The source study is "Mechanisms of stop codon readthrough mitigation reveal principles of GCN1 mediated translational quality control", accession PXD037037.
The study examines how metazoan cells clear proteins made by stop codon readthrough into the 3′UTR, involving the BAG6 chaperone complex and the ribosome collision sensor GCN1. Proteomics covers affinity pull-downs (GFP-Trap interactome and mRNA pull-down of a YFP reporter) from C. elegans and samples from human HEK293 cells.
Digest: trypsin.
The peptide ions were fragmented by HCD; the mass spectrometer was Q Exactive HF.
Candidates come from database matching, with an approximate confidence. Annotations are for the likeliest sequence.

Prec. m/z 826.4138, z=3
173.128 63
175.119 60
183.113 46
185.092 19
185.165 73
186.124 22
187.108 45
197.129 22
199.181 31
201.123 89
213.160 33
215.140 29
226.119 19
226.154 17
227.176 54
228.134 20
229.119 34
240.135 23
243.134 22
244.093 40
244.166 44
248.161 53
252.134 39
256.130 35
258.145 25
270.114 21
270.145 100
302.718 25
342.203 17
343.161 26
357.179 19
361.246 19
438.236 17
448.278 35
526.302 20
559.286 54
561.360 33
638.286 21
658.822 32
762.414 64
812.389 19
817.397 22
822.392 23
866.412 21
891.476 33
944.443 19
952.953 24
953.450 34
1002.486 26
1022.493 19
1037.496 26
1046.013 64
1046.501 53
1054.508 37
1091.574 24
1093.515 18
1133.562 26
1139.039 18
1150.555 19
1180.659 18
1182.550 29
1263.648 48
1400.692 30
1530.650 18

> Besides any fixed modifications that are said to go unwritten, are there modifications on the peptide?
No modifications to list.

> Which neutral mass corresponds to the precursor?
The calculation (m/z − 1.00728) × 3 returns 2476.220 Da.

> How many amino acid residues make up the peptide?
A total of 24 residues.

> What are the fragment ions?
248.161: y2 | 361.246: y3 | 448.278: y4 | 561.360: y5 | 891.476: y9 | 1091.574: y11 | 1263.648: y13 | 1400.692: y14 | 952.953: y18^2 | 1002.486: y19^2 | 1046.013: y20^2 | 1139.039: y22^2 | 1182.550: y23^2 | 201.123: b2 | 822.392: b16^2 | 944.443: y18-NH3^2 | 1037.496: y20-NH3^2 | 183.113: b2-H2O | 270.145: b3-H2O | 817.397: b8-NH3 | 173.128: a2 | 240.135: internal-SLG-H2O | 258.145: internal-SLG | 953.450: y18^2 M+1

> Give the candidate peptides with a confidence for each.
  LSSVSVNFNEHGDSLGTGDISLTK (near certain)